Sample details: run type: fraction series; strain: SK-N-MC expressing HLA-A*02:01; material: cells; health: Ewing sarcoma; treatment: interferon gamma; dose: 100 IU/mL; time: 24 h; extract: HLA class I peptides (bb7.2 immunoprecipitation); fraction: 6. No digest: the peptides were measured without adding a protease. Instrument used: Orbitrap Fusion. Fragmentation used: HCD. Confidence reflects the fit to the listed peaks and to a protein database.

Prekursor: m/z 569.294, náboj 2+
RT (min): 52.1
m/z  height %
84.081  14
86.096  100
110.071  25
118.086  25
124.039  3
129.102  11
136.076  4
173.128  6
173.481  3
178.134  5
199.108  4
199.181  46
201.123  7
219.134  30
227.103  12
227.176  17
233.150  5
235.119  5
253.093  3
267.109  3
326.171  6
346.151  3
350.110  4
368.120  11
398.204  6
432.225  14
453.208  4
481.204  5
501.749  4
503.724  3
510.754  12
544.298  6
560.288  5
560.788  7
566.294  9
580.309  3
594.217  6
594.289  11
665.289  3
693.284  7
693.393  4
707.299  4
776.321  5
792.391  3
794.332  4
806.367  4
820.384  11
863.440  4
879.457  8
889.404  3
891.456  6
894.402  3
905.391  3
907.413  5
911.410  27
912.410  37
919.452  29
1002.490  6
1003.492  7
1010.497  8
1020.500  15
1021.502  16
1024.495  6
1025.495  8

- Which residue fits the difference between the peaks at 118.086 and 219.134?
  With a residue mass of 101.048, threonine (T) matches the gap of 101.048.

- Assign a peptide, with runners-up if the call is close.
  IIDDHPEVTV, firm, 99%

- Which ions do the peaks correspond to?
  118.086 y1; 219.134 y2; 544.298 y5; 911.410 y8; 1024.495 y9; 227.176 b2; 594.289 b5; 820.384 b7; 919.452 b8; 1020.500 b9; 510.754 b9(2+); 201.123 y2-H2O; 1002.490 b9-H2O; 501.749 b9-H2O(2+); 199.181 a2; 566.294 a5; 792.391 a7; 891.456 a8; 560.288 prec-H2O(2+); 199.108 internal-PE-CO; 227.103 internal-PE; 235.119 internal-HP; 253.093 internal-DH; 326.171 internal-PEV; 368.120 internal-DDH; 481.204 internal-IDDH; 86.096 Imm-L/I; 110.071 Imm-H; 560.788 prec-H2O(2+) M+1; 1003.492 b9-H2O M+1; 1021.502 b9 M+1

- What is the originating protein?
  Protein PRRC2C (PRRC2C, Q9Y520), residues 1659 to 1668.

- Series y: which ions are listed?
  y1, y2, y5, y8 and y9.